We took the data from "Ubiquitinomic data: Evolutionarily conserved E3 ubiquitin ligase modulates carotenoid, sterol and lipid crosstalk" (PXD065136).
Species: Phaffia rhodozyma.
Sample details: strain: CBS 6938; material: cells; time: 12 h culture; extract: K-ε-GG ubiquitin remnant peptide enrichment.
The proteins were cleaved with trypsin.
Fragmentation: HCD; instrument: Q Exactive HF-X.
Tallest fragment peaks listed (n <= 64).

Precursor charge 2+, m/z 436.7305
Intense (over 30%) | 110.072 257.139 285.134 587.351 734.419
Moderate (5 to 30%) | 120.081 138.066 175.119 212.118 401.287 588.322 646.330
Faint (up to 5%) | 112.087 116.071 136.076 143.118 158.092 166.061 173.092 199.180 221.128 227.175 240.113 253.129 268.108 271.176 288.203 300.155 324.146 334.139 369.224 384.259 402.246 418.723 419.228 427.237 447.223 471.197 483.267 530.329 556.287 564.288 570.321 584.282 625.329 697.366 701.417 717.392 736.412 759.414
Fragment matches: 110.072: imm. H, 112.087: imm. R-NH3, 120.081: imm. F, 158.092: y1-NH3, 175.119: y1, 257.139: a2, 285.134: b2, 402.246: y4, 588.322: y5
Suggested sequence: HFWGVAR (good)
Modifications: none | Precursor error: +1.3 ppm | Explained intensity: 50% | Backbone bonds with an ion: 3 of 6 | Source protein: Predicted ATPase (A0A0F7SWD5) | Location: 704-710 | Organism: Phaffia rhodozyma | Neutral mass: 871.446 Da
Probably co-isolated: HFGEILR [z=2] - 288.203: y2, 401.287: y3, 471.197: b4, 530.329: y4, 584.282: b5, 587.351: y5, 697.366: b6, 734.419: y6